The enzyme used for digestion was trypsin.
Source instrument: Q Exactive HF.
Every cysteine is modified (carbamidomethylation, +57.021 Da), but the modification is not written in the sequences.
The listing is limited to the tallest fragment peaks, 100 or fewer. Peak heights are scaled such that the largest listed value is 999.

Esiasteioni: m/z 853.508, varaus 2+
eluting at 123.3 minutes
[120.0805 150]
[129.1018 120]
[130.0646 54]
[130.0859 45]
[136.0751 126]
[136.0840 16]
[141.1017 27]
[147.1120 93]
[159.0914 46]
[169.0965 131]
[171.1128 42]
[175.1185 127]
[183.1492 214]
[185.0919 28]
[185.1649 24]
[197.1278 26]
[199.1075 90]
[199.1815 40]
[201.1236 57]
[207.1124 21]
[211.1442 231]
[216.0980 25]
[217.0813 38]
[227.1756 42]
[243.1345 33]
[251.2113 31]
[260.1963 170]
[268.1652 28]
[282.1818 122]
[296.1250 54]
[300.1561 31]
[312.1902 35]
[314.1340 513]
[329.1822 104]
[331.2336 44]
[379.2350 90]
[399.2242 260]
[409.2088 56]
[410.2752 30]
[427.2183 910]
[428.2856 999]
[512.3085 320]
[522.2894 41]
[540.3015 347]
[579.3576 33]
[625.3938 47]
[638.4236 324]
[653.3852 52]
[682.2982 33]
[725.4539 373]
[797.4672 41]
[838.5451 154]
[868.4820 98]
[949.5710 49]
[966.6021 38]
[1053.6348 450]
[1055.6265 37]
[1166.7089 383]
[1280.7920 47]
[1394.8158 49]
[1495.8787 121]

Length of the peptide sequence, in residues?
A total of 16 residues.

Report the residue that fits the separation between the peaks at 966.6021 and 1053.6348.
It works out to 87.0327, which fits serine (S) (residue mass 87.0320).

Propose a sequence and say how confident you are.
LPTDILSQISPLPALK
Confidence: confident, 99%

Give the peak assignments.
147.1120 y1, 260.1963 y2, 331.2336 y3, 428.2856 y4, 638.4236 y6, 725.4539 y7, 838.5451 y8, 966.6021 y9, 1053.6348 y10, 1166.7089 y11, 1394.8158 y13, 1495.8787 y14, 211.1442 b2, 312.1902 b3, 427.2183 b4, 540.3015 b5, 653.3852 b6, 868.4820 b8, 129.1018 y1-18, 130.0859 y1-17, 410.2752 y4-18, 949.5710 y9-17, 409.2088 b4-18, 522.2894 b5-18, 183.1492 a2, 399.2242 a4, 512.3085 a5, 625.3938 a6, 141.1017 int(PA-28), 169.0965 int(PA), 171.1128 int(PT-28), 185.0919 int(SP), 199.1075 int(PT), 199.1815 int(IL-28), 201.1236 int(LS), 216.0980 int(SQ), 217.0813 int(TD), 227.1756 int(IL), 282.1818 int(LPA), 296.1250 int(PTD-18), 314.1340 int(PTD), 329.1822 int(LSQ), 379.2350 int(PLPA)

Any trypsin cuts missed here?
No site was missed.

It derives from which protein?
Seed linoleate 9S-lipoxygenase (LOX1.4, P24095), residues 323 to 338; number of other genes with the same peptide: 1.

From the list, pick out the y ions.
y1, y2, y3, y4, y6, y7, y8, y9, y10, y11, y13 and y14.

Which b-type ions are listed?
b2, b3, b4, b5, b6 and b8.